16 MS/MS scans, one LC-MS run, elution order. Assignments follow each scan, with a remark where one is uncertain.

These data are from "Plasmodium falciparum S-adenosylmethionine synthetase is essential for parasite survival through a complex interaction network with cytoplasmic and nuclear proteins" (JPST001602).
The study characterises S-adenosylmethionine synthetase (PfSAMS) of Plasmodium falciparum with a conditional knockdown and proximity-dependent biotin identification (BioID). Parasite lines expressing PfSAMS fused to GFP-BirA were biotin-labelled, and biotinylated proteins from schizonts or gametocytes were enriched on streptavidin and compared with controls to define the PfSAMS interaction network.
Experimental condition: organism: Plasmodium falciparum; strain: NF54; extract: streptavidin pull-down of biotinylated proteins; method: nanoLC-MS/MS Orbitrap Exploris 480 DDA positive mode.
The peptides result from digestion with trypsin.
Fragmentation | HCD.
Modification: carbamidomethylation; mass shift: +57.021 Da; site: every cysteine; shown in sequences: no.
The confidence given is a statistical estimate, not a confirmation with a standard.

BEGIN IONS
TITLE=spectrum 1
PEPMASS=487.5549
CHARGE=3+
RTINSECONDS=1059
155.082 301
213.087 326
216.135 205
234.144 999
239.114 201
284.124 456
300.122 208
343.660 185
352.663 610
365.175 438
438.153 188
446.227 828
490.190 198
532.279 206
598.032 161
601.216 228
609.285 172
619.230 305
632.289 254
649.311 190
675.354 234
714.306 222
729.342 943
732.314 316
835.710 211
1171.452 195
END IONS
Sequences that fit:
  YGCHTLPGEPDSK, probable, 90%
Calculated monoisotopic mass: 1459.6402 Da | Precursor error: +1.8 ppm | Bonds covered: 5 of 12 | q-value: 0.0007 | Precursor neutral mass: 1459.643 Da
What each peak is: 155.082 [int(PG)], 213.087 [int(PD)], 216.135 [y2-H2O], 234.144 [y2], 239.114 [int(HT)], 284.124 [int(PGE)], 300.122 [int(PDS)], 365.175 [y7^2], 446.227 [y4], 601.216 [b5-H2O], 619.230 [b5], 632.289 [y6], 714.306 [b6-H2O], 729.342 [y7], 732.314 [b6]

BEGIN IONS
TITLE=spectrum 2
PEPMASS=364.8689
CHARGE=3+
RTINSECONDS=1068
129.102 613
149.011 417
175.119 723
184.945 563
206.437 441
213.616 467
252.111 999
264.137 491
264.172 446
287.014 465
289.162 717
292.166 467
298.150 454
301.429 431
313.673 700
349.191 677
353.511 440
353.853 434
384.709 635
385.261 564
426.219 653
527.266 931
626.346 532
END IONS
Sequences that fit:
  NPIAAVTHNR, confident, 99%
Calculated monoisotopic mass: 1091.5836 Da | Precursor error: +1.2 ppm | Bonds covered: 7 of 9 | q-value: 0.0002 | Precursor neutral mass: 1091.585 Da
What each peak is: 175.119 [y1], 213.616 [y3^2], 252.111 [int(HN)], 264.137 [y4^2], 289.162 [y2], 313.673 [y5^2], 349.191 [y6^2], 384.709 [y7^2], 426.219 [y3], 527.266 [y4], 626.346 [y5]

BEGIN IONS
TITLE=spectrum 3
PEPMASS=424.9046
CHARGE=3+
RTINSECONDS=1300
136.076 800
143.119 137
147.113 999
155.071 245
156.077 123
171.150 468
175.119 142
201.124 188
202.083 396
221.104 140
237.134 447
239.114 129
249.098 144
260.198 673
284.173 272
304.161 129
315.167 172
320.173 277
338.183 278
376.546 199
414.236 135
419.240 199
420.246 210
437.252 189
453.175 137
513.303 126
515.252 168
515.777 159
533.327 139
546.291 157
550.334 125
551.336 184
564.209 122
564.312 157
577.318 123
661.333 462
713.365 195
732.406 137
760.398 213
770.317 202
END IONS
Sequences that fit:
  VVSNIVYVDHK, confident, 99%
Calculated monoisotopic mass: 1271.6874 Da | Precursor error: +3.6 ppm | Bonds covered: 5 of 10 | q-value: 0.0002 | Precursor neutral mass: 1271.692 Da
What each peak is: 136.076 [Y immonium], 147.113 [y1], 171.150 [a2], 284.173 [y2], 315.167 [int(SNI)], 414.236 [int(VSNI)], 437.252 [y7^2], 513.303 [b5], 661.333 [y5], 760.398 [y6]

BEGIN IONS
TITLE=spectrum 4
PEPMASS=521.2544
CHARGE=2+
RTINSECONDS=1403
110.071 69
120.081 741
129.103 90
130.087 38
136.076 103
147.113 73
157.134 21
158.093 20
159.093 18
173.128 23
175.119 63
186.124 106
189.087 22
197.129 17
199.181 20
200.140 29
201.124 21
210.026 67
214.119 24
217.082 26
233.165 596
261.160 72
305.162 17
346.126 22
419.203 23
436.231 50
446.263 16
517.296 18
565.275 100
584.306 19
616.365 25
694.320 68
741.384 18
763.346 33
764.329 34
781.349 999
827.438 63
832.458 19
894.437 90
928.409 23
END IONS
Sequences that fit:
  FISEENFR, confident, 99%
Calculated monoisotopic mass: 1040.4927 Da | Precursor error: +1.5 ppm | Bonds covered: 6 of 7 | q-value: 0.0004 | Precursor neutral mass: 1040.494 Da
What each peak is: 120.081 [F immonium], 158.093 [y1-NH3], 173.128 [int(IS-CO)], 175.119 [y1], 189.087 [int(SE-CO)], 201.124 [int(IS)], 217.082 [int(SE)], 233.165 [a2], 261.160 [b2], 305.162 [y2-NH3], 346.126 [int(SEE)], 419.203 [y3-NH3], 436.231 [y3], 565.275 [y4], 694.320 [y5], 763.346 [y6-H2O], 764.329 [y6-NH3], 781.349 [y6], 894.437 [y7]

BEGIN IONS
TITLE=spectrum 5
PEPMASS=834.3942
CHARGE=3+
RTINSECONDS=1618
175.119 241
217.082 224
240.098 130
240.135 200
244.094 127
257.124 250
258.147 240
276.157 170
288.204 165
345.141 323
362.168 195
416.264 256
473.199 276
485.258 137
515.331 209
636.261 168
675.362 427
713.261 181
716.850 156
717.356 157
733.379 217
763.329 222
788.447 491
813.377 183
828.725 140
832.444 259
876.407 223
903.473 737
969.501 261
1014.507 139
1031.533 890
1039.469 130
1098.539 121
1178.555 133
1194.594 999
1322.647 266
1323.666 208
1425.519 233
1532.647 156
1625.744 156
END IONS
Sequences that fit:
  KEDENFIYSNYEHVETQVEK, probable, 90%
Calculated monoisotopic mass: 2500.1394 Da | Precursor error: +8.5 ppm | Bonds covered: 9 of 19 | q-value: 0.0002 | Precursor neutral mass: 2500.161 Da
What each peak is: 240.135 [b2-H2O], 258.147 [b2], 276.157 [y2], 485.258 [y8^2], 733.379 [y6], 763.329 [b6], 813.377 [y13^2], 828.725 [p-NH3^3], 832.444 [y7], 876.407 [b7], 969.501 [y8], 1039.469 [b8], 1098.539 [y9], 1532.647 [b12], 1625.744 [y13]
Further peaks fit a co-eluting peptide: TDQQYQDLCVQLR, 2+, precursor 833.90. Ions: 175.119 [y1], 217.082 [b2], 288.204 [y2], 345.141 [b3], 416.264 [y3], 473.199 [b4], 515.331 [y4], 636.261 [b5], 675.362 [y5], 788.447 [y6], 903.473 [y7], 1031.533 [y8], 1194.594 [y9], 1322.647 [y10]

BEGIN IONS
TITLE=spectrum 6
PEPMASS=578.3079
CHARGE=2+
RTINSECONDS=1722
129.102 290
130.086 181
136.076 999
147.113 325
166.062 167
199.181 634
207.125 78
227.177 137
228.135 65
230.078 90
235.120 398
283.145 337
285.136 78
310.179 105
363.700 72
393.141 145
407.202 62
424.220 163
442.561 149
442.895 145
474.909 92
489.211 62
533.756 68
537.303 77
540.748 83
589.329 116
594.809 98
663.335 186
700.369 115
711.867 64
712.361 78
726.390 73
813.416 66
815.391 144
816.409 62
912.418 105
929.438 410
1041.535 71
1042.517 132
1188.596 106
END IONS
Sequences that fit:
  LLNDYLNYK, confident, 99%
Calculated monoisotopic mass: 1154.5972 Da | Precursor error: +3.5 ppm | Bonds covered: 8 of 8 | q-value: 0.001 | Precursor neutral mass: 1154.601 Da
What each peak is: 129.102 [y1-H2O], 130.086 [y1-NH3], 136.076 [Y immonium], 147.113 [y1], 199.181 [a2], 227.177 [b2], 228.135 [int(LN)], 230.078 [int(ND)], 310.179 [y2], 393.141 [int(NDY)], 424.220 [y3], 537.303 [y4], 700.369 [y5], 815.391 [y6], 912.418 [y7-NH3], 929.438 [y7], 1042.517 [y8]

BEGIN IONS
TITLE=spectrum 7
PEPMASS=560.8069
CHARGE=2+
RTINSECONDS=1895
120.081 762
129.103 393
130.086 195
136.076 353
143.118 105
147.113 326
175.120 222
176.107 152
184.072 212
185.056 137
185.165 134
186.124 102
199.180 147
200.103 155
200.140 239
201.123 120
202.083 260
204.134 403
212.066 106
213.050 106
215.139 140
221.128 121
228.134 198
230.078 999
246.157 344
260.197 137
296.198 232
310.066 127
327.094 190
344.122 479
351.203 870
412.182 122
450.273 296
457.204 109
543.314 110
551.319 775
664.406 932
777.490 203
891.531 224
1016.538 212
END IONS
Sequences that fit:
  NDNIITVFGK, confident, 99%
Calculated monoisotopic mass: 1119.5924 Da | Precursor error: +6.1 ppm | Bonds covered: 8 of 9 | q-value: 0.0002 | Precursor neutral mass: 1119.599 Da
What each peak is: 120.081 [F immonium], 129.103 [y1-H2O], 130.086 [y1-NH3], 147.113 [y1], 186.124 [y2-H2O], 200.140 [int(NI-CO)], 201.123 [int(TV)], 202.083 [a2], 204.134 [y2], 212.066 [b2-H2O], 213.050 [b2-NH3], 215.139 [int(IT)], 228.134 [int(NI)], 230.078 [b2], 327.094 [b3-NH3], 344.122 [b3], 351.203 [y3], 450.273 [y4], 457.204 [b4], 551.319 [y5], 664.406 [y6], 777.490 [y7], 891.531 [y8]

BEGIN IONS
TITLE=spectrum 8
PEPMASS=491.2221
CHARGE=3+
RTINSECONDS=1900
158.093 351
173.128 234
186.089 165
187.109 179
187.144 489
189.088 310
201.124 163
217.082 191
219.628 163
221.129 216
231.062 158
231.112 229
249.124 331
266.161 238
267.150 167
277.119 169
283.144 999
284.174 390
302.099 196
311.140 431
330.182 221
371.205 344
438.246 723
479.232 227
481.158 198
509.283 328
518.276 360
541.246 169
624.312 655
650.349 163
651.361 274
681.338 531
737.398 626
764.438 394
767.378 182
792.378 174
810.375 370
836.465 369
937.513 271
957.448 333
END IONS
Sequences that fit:
  NADDVFEYFSHK, confident, 99%
Calculated monoisotopic mass: 1470.6416 Da | Precursor error: +2.0 ppm | Bonds covered: 7 of 11 | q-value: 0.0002 | Precursor neutral mass: 1470.644 Da
What each peak is: 158.093 [a2], 186.089 [b2], 266.161 [y2-H2O], 267.150 [y2-NH3], 284.174 [y2], 302.099 [int(ADD)], 371.205 [y3], 479.232 [y7^2], 518.276 [y4], 681.338 [y5], 792.378 [y6-H2O], 810.375 [y6], 957.448 [y7]

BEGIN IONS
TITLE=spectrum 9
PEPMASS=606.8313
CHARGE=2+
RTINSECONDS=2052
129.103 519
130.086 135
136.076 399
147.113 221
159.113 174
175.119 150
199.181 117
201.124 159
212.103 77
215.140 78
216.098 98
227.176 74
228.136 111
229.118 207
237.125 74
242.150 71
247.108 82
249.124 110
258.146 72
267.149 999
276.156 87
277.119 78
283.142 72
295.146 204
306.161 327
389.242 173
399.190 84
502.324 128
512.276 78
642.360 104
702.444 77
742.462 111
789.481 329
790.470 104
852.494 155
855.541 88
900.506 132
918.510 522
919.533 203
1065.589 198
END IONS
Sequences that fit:
  FFESSLLLEK, confident, 99%
Calculated monoisotopic mass: 1211.6438 Da | Precursor error: +3.5 ppm | Bonds covered: 8 of 9 | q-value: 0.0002 | Precursor neutral mass: 1211.648 Da
What each peak is: 129.103 [y1-H2O], 130.086 [y1-NH3], 147.113 [y1], 199.181 [int(LL-CO)], 201.124 [int(SL)], 227.176 [int(LL)], 249.124 [int(FE-CO)], 258.146 [y2-H2O], 267.149 [a2], 276.156 [y2], 277.119 [int(FE)], 295.146 [b2], 389.242 [y3], 502.324 [y4], 702.444 [y6], 789.481 [y7], 900.506 [y8-H2O], 918.510 [y8], 1065.589 [y9]

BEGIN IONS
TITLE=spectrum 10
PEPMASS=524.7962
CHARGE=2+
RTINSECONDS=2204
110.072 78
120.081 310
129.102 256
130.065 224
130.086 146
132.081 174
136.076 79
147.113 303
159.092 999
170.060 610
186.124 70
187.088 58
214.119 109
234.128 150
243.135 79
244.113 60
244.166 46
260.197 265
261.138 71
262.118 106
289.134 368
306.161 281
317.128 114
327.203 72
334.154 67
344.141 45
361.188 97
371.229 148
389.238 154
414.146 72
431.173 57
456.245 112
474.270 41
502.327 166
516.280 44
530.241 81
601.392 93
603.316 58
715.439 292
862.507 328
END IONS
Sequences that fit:
  WFNVIELK, confident, 99%
Calculated monoisotopic mass: 1047.5753 Da | Precursor error: +2.4 ppm | Bonds covered: 7 of 7 | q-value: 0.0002 | Precursor neutral mass: 1047.578 Da
What each peak is: 120.081 [F immonium], 129.102 [y1-H2O], 130.086 [y1-NH3], 147.113 [y1], 159.092 [W immonium], 186.124 [int(NV-CO)], 214.119 [int(NV)], 243.135 [int(IE)], 260.197 [y2], 262.118 [int(FN)], 306.161 [a2], 327.203 [int(NVI)], 334.154 [b2], 361.188 [int(FNV)], 371.229 [y3-H2O], 389.238 [y3], 431.173 [b3-NH3], 456.245 [int(NVIE)], 474.270 [int(FNVI)], 502.327 [y4], 516.280 [p-NH3^2], 530.241 [b4-NH3], 601.392 [y5], 715.439 [y6], 862.507 [y7]

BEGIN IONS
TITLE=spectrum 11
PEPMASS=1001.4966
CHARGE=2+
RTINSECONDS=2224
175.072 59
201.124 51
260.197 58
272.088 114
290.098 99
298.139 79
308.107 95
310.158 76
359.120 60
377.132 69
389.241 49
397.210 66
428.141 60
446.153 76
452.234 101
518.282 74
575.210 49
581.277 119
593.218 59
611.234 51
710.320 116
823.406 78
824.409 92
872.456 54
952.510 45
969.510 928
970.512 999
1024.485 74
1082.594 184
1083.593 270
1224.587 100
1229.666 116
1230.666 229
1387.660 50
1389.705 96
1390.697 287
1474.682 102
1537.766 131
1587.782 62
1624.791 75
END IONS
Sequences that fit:
  DISVLSYSLSEQYDNLR, probable, 90%
Calculated monoisotopic mass: 2000.9691 Da | Precursor error: +4.8 ppm | Bonds covered: 5 of 16 | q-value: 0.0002 | Precursor neutral mass: 2000.979 Da
What each peak is: 201.124 [a2], 298.139 [b3-H2O], 397.210 [b4-H2O], 1024.485 [y8], 1224.587 [y10], 1387.660 [y11], 1474.682 [y12], 1587.782 [y13]

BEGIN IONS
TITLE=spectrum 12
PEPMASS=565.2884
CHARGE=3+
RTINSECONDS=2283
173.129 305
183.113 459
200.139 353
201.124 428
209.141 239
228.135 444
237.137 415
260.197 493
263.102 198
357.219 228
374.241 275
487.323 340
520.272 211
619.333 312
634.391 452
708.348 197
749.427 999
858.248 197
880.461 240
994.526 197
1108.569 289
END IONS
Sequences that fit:
  LNDDKDLMDFLNIK, confident, 99%
Calculated monoisotopic mass: 1692.8393 Da | Precursor error: +2.4 ppm | Bonds covered: 8 of 13 | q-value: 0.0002 | Precursor neutral mass: 1692.843 Da
What each peak is: 200.139 [a2], 228.135 [b2], 260.197 [y2], 263.102 [int(DF)], 357.219 [y3-NH3], 374.241 [y3], 487.323 [y4], 634.391 [y5], 749.427 [y6], 880.461 [y7], 1108.569 [y9]

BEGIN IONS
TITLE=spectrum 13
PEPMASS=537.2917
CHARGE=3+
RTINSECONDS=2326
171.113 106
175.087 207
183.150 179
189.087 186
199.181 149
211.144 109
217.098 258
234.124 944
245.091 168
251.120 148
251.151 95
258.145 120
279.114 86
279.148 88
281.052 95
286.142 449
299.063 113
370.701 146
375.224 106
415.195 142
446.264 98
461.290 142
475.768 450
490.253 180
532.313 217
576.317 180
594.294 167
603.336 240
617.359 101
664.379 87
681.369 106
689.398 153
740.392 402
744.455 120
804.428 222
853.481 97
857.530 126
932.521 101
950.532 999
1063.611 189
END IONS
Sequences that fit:
  NFDGILPIHIDIDK, confident, 99%
Calculated monoisotopic mass: 1608.8512 Da | Precursor error: +1.3 ppm | Bonds covered: 8 of 13 | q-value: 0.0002 | Precursor neutral mass: 1608.853 Da
What each peak is: 171.113 [int(GI)], 183.150 [int(LP-CO)], 211.144 [int(LP)], 234.124 [a2], 245.091 [b2-NH3], 251.151 [int(IH)], 286.142 [int(DGI)], 370.701 [y6^2], 375.224 [y3], 461.290 [int(LPIH)], 475.768 [y8^2], 490.253 [y4], 532.313 [y9^2], 576.317 [int(PIHID)], 603.336 [y5], 617.359 [y11^2], 689.398 [int(PIHIDI)], 740.392 [y6], 853.481 [y7], 932.521 [y8-H2O], 950.532 [y8], 1063.611 [y9]

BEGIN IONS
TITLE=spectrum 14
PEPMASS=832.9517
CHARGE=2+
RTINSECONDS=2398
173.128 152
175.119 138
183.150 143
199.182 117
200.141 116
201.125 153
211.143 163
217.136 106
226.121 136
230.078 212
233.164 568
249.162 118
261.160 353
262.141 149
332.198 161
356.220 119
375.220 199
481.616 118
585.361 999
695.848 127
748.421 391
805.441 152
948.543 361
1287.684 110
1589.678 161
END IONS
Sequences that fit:
  LFNDNISLYPLIDK, probable, 90%
Calculated monoisotopic mass: 1663.8821 Da | Precursor error: +4.0 ppm | Bonds covered: 6 of 13 | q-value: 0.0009 | Precursor neutral mass: 1663.889 Da
What each peak is: 173.128 [int(IS-CO)], 183.150 [int(PL-CO)], 201.125 [int(IS)], 211.143 [int(PL)], 230.078 [int(ND)], 233.164 [a2], 261.160 [b2], 262.141 [y2], 375.220 [y3], 585.361 [y5], 748.421 [y6], 948.543 [y8]

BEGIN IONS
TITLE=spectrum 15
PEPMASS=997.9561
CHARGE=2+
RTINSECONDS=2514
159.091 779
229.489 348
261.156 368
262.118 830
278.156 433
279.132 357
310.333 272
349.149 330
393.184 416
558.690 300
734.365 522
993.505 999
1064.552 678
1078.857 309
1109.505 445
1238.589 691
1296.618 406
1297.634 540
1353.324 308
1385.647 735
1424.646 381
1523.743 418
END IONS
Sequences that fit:
  FNSNFFENNFDLIDMK, probable, 90%
Calculated monoisotopic mass: 1993.8880 Da | Precursor error: +4.8 ppm | Bonds covered: 7 of 15 | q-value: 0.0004 | Precursor neutral mass: 1993.898 Da
What each peak is: 262.118 [b2], 278.156 [y2], 349.149 [b3], 393.184 [y3], 734.365 [y6], 1238.589 [y10], 1385.647 [y11]

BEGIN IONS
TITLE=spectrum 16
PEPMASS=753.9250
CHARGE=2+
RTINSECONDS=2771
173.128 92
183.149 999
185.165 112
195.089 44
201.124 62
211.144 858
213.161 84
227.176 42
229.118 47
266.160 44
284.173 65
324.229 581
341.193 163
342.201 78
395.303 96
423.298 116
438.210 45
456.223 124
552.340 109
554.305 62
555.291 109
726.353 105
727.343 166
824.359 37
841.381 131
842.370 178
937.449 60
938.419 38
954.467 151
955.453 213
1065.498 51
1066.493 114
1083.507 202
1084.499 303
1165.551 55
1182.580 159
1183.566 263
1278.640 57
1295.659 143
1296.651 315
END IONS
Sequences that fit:
  SILDELVNIYSLK, possible, 60%
Precursor neutral mass: 1505.835 Da
What each peak is: 173.128 [a2], 201.124 [b2]